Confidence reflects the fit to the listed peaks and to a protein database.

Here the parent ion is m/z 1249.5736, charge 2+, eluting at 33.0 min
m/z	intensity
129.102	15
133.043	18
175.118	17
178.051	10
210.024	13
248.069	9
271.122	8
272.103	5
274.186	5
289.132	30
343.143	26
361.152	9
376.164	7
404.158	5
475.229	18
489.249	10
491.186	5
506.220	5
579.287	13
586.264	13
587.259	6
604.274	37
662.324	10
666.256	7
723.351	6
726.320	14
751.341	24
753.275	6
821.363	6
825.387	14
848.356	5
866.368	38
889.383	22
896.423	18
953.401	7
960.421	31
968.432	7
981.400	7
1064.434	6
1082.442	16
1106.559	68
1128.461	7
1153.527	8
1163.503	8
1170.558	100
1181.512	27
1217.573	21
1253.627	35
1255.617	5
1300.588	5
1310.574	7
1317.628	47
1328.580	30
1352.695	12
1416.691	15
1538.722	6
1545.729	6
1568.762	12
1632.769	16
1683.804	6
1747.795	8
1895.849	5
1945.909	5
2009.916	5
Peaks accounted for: 175.118 = y1, 274.186 = y2, 579.287 = y4, 726.320 = y5, 889.383 = y6, 960.421 = y7, 1170.558 = y9, 1317.628 = y10, 1416.691 = y11, 1545.729 = y12, 1632.769 = y13, 1747.795 = y14, 361.152 = b3, 489.249 = b4, 604.274 = b5, 751.341 = b6, 866.368 = b7, 953.401 = b8, 1082.442 = b9, 1181.512 = b10, 1328.580 = b11, 1538.722 = b13, 475.229 = y3-NH3, 662.324 = y5-CH4SO, 825.387 = y6-CH4SO, 896.423 = y7-CH4SO, 1106.559 = y9-CH4SO, 1153.527 = y9-NH3, 1253.627 = y10-CH4SO, 1300.588 = y10-NH3, 1352.695 = y11-CH4SO, 1568.762 = y13-CH4SO, 1683.804 = y14-CH4SO, 343.143 = b3-H2O, 586.264 = b5-H2O, 848.356 = b7-H2O, 1064.434 = b9-H2O, 1163.503 = b10-H2O, 1310.574 = b11-H2O, 723.351 = a6, 1217.573 = prec-CH4SO++, 248.069 = SC[Carbamidomethyl] internal, 289.132 = C[Carbamidomethyl]K internal, 376.164 = SC[Carbamidomethyl]K internal, 404.158 = C[Carbamidomethyl]KD internal, 506.220 = KDFD internal, 133.043 = Imm-C(cam)
Peptide matches:
* LSC[Carbamidomethyl]KDFDSEVFPIAYM[Oxidation]SW[Dioxidation]VR 0.90
Modifications: carbamidomethylation on C3, oxidation on M16 and dioxidation on W18 | Formula: C112H164N26O35S2 | Precursor error: +1.3 ppm | Cleavages seen: 15 of 19 | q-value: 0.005 | Precursor neutral mass: 2497.133 Da | Residues the ladder does not order: L1-C3, P12-I13, S17-W18

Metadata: Species: Mus musculus. The sample: strain: C57BL/6; material: testis lysate; treatment: anti-TSSK2 immunoprecipitation; extract: co-immunoprecipitation on Protein G beads. The peptides result from digestion with trypsin. The instrument in this experiment was Q Exactive HF; ions were fragmented by HCD.